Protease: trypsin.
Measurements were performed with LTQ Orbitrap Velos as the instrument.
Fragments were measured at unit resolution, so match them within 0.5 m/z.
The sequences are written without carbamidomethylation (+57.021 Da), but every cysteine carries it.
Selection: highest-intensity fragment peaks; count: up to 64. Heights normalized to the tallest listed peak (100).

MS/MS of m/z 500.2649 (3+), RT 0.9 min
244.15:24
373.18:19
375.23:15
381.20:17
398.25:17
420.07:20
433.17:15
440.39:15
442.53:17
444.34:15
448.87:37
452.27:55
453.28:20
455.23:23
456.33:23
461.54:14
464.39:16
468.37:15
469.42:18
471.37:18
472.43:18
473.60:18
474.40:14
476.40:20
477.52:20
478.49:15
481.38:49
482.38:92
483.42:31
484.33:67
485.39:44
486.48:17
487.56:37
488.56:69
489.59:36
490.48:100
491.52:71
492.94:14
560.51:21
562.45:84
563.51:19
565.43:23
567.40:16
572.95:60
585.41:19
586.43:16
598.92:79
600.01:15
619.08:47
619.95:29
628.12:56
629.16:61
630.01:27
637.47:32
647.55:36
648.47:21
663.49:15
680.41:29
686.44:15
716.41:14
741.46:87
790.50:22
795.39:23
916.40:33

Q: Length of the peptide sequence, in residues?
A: The peptide has 13 residues.

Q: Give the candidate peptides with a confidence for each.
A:
1. QILFTTDDIAHPK [99%]

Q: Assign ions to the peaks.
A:
  244.15 y2
  381.20 y3
  398.25 y7^2+
  448.87 y8^2+
  452.27 y4
  453.28 y4 isotope
  484.33 b4-18
  565.43 y5
  572.95 y10^2+
  585.41 b5-18
  629.16 y11^2+
  680.41 y6
  795.39 y7

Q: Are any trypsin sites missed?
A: No missed sites.

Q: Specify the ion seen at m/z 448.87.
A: mz=448.87; ion=y8^2+; description=the last 8 residues (TDDIAHPK), charge 2+

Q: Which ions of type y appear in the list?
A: y2, y3, y4, y5, y6, y7, y8, y10 and y11.